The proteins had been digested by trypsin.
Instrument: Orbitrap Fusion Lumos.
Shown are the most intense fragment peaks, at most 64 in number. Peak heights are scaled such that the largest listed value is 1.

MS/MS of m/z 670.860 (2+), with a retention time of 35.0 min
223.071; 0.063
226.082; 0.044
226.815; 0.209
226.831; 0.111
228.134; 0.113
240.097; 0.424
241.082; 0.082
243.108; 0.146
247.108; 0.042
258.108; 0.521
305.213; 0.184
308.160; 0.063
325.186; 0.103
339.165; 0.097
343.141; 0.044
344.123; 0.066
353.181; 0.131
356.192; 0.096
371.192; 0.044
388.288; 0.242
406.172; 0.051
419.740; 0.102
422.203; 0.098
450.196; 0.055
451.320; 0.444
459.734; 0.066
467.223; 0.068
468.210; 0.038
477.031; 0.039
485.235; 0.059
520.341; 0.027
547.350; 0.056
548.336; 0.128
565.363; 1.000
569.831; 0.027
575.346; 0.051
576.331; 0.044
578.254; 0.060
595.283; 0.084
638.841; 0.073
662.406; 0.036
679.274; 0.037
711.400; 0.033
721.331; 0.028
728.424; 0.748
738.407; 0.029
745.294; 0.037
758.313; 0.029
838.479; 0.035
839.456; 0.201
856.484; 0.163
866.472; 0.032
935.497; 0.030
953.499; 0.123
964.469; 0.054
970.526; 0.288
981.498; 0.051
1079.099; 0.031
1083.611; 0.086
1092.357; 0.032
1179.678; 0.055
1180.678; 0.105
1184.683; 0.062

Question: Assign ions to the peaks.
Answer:
- 451.320: y1 +K(tmtpro)
- 565.363: y2 +N
- 728.424: y3 +Y
- 856.484: y4 +Q
- 970.526: y5 +N
- 1083.611: y6 +I
- 258.108: b2 +EQ
- 371.192: b3 +I
- 485.235: b4 +N
- 547.350: y2-H2O
- 548.336: y2-NH3
- 711.400: y3-NH3
- 838.479: y4-H2O
- 839.456: y4-NH3
- 953.499: y5-NH3
- 240.097: b2-H2O
- 241.082: b2-NH3
- 353.181: b3-H2O
- 467.223: b4-H2O
- 468.210: b4-NH3
- 595.283: b5-H2O
- 228.134: internal IN
- 243.108: internal NQ
- 356.192: internal QIN
- 406.172: internal NQY
- 305.213: intact tag

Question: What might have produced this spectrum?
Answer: EQINQYNK(tmtpro)
Match confidence: 99%
Next best: n/a

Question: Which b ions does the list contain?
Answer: b2, b3 and b4.

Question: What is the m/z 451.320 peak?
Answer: m/z 451.320 is labelled y1, which refers to the last residue (K), charge 1+.